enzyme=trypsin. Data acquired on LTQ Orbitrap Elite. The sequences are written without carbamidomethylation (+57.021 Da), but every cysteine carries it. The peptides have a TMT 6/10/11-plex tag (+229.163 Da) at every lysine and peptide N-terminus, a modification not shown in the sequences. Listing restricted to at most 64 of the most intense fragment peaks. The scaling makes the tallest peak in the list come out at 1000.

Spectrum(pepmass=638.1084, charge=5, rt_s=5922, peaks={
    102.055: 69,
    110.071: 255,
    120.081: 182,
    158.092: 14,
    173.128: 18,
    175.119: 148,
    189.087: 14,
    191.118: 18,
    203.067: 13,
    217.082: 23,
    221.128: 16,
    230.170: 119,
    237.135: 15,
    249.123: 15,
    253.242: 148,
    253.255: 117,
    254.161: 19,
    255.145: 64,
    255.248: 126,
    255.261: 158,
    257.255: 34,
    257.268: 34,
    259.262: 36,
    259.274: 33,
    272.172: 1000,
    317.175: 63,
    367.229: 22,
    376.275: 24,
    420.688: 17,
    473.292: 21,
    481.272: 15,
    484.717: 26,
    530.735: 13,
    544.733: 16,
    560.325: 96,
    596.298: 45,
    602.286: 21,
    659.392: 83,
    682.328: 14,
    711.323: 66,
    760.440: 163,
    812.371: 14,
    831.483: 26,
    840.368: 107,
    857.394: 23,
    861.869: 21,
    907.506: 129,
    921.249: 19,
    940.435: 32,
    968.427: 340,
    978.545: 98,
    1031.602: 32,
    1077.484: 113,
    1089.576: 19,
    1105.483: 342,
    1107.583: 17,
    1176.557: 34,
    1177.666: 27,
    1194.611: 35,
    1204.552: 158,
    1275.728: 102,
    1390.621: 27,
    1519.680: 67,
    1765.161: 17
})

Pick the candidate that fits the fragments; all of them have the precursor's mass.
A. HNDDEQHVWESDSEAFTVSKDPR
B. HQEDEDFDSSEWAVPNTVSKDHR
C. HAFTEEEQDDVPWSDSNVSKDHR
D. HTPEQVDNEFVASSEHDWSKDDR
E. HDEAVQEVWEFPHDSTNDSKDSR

Option A, HNDDEQHVWESDSEAFTVSKDPR. Per candidate, the matched b and y ions number 16 for A, 2 for B, 2 for C, 2 for D and 3 for E.

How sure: secure
Assigned peaks: 272.172 y2 | 1105.483 b7 | 968.427 b6 | 110.071 imm H | 120.081 imm F | 1204.552 b8 | 175.119 y1 | 230.170 whole tag | 1077.484 a7 | 840.368 b5 | 560.325 int(SKD) | 659.392 int(VSKD) | 102.055 imm E | 1519.680 b10 | 711.323 b4 | 255.145 y2-17 | 596.298 b3 | 1176.557 a8 | 940.435 a6 | 1031.602 y7 | 1390.621 b9 | 484.717 b6^2 | 831.483 y5 | 217.082 int(ES) | 367.229 b1 | 473.292 int(KD) | 254.161 y2-18 | 420.688 b5^2 | 221.128 int(FT-28) | 544.733 b7-17^2 | 237.135 int(HV) | 249.123 int(FT) | 481.272 b2 | 158.092 y1-17 | 812.371 a5 | 189.087 int(ES-28) | 203.067 int(SD)